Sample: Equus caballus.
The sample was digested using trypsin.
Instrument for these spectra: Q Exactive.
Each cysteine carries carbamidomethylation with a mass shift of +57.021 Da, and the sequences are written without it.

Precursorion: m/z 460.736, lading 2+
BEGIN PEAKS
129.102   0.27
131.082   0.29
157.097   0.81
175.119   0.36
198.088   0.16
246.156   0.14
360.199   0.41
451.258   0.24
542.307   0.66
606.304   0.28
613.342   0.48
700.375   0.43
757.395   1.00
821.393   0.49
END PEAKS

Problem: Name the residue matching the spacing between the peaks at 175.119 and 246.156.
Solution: With a residue mass of 71.037, alanine (A) matches the gap of 71.037.

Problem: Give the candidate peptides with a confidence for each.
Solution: VGSAM[Oxidation]VNAR
Confidence: secure, 99%

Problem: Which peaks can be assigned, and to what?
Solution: 175.12 y1, 246.16 y2, 360.20 y3, 606.30 y5, 821.39 y8, 157.10 b2, 542.31 y5-CH4SO, 613.34 y6-CH4SO, 700.38 y7-CH4SO, 757.40 y8-CH4SO, 129.10 a2

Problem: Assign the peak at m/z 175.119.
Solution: Ion: y1. m/z: 175.119. Corresponds to the last residue (R), charge 1+.

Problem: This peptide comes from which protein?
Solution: Coagulation factor XIII A chain (F13A1, F6UZI2), residues 262 to 270.

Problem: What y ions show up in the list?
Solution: y1, y2, y3, y5 and y8.

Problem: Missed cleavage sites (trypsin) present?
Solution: Zero missed sites.